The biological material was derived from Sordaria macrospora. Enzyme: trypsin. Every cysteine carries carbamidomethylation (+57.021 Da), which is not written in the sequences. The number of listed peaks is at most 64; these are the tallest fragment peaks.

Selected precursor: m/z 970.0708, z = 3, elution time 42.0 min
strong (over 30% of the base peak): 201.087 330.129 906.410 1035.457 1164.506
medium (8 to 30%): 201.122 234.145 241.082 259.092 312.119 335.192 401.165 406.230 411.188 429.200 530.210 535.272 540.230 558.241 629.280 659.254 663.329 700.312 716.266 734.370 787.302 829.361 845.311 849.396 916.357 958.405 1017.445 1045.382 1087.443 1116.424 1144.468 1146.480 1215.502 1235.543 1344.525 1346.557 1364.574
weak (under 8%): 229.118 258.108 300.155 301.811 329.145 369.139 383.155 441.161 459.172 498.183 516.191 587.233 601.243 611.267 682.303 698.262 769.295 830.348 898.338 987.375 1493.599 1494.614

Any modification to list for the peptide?
No, nothing to report.

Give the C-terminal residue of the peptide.
It is lysine (K).

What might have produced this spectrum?
1) EVAEEAAEEEGAEAEEAEEGDAQEATSK (99%)

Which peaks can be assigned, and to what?
- internal-AE, 201.087
- a2, 201.122
- b2, 229.118
- y2, 234.145
- internal-EE-H2O, 241.082
- internal-QE, 258.108
- internal-EE, 259.092
- b3, 300.155
- internal-AEE-H2O, 312.119
- internal-AQE, 329.145
- internal-AEE, 330.129
- y3, 335.192
- internal-AEEA, 401.165
- y4, 406.230
- b4-H2O, 411.188
- b4, 429.200
- internal-AEEE, 459.172
- y5, 535.272
- b5-H2O, 540.230
- b5, 558.241
- b6-H2O, 611.267
- b6, 629.280
- y6, 663.329
- b7-H2O, 682.303
- b7, 700.312
- y7, 734.370
- b8, 829.361
- y8, 849.396
- y9, 906.410
- b9, 958.405
- y10-H2O, 1017.445
- y10, 1035.457
- b10, 1087.443
- b11, 1144.468
- y11-H2O, 1146.480
- y11, 1164.506
- b12, 1215.502
- y12, 1235.543
- b13, 1344.525
- y13-H2O, 1346.557
- y13, 1364.574

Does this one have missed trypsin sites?
No missed sites.

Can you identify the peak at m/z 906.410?
The peak at m/z 906.410 is y9: the last 9 residues (GDAQEATSK), charge 1+.

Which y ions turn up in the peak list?
y2, y3, y4, y5, y6, y7, y8, y9, y10, y11, y12 and y13.